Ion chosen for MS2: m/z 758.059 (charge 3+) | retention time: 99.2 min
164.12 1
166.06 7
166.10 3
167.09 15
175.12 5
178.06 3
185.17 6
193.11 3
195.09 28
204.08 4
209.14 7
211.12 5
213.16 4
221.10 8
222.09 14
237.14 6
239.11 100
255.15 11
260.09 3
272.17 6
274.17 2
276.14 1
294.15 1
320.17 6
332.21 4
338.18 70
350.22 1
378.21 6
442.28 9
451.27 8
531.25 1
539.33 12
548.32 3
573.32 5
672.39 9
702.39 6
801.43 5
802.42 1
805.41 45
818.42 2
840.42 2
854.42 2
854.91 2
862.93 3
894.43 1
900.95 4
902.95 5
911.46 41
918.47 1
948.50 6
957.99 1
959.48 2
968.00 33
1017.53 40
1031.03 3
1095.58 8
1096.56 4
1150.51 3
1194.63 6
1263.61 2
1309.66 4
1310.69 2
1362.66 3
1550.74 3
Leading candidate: THVLPDGSRDVFFEVMGLPR, 99%
Molecular formula: C102H158N28O29S; Bond coverage: 15 of 19; Protein: pyruvate carboxylase (BN1205_032410, V4YQK1); Residues the ladder does not order: T1-H2, G7-R9, G17-L18
Assignments:
175.12,y1
185.17,internal VL-28
209.14,internal HV-28
211.12,a2
213.16,internal VL
221.10,b2-18
237.14,internal HV
239.11,b2
255.15,y2-17
260.09,internal DGS
272.17,y2
320.17,b3-18
338.18,b3
350.22,internal HVL
442.28,y4
451.27,b4
531.25,b10-17^2
548.32,b5
573.32,y5
672.39,y6
801.43,y7
805.41,y14^2
854.42,y15-17^2
862.93,y15^2
902.95,y16-17^2
911.46,y16^2
948.50,y8
959.48,y17-17^2
968.00,y17^2
1017.53,y18^2
1095.58,y9
1194.63,y10
1309.66,y11

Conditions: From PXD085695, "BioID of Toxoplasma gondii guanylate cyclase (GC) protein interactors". This one is from Toxoplasma gondii RH. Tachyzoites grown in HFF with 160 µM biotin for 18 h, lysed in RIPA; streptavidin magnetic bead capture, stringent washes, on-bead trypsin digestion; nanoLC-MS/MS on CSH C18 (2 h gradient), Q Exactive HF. Conditions of this sample: strain: RH; material: tachyzoites (purified from human foreskin fibroblasts); treatment: biotin 160 µM; time: 18 h; medium: D10 medium on human foreskin fibroblasts; extract: streptavidin pull-down of biotinylated proteins, on-bead trypsin digest. Proteolysis was carried out with trypsin.